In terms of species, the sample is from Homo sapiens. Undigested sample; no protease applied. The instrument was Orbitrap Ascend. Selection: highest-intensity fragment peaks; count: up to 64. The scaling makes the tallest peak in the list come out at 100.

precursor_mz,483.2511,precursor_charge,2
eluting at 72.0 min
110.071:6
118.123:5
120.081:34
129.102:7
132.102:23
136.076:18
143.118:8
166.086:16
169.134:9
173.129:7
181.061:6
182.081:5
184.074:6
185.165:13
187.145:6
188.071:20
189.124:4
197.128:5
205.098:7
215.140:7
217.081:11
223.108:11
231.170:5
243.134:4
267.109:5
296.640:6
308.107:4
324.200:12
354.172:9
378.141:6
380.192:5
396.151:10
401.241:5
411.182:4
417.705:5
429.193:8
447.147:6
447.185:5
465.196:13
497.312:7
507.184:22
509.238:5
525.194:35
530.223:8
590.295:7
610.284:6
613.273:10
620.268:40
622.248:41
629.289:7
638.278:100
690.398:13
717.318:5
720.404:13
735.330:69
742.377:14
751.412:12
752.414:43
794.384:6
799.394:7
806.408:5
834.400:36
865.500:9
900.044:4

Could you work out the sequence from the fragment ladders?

The precursor ion (m/z 483.2511, charge 2+) has a neutral mass of 964.488 Da.

b ladder as read from the N-terminus, with a proton (1.007) as the base:
b(n) 396.151: +395.144 = a stretch of undetermined residues
b(n) 525.194: +129.043 = E
b(n) 638.278: +113.084 = L/I
b(n) 735.330: +97.052 = P
b(n) 834.400: +99.070 = V
Difference between MH+ less water and the last b ion: 113.08 = L/I

Combined: <395.144>ELPVL. These steps give only the mass of each gap. I and L are not distinguished.

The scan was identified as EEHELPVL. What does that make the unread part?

395.144 Da is EEH, whose residues add up to 395.144.
Peptide mass: 964.487 Da (calculated).

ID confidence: very high
Peak assignments:
* 132.102 = y1
* 231.170 = y2
* 396.151 = b3
* 525.194 = b4
* 638.278 = b5
* 735.330 = b6
* 834.400 = b7
* 417.705 = b7²⁺
* 378.141 = b3-H2O
* 507.184 = b4-H2O
* 620.268 = b5-H2O
* 717.318 = b6-H2O
* 610.284 = a5
* 806.408 = a7
* 169.134 = internal PV-CO
* 197.128 = internal PV
* 215.140 = internal EL-CO
* 243.134 = internal EL
* 267.109 = internal EH
* 380.192 = internal HEL
* 509.238 = internal EHEL
* 110.071 = imm. H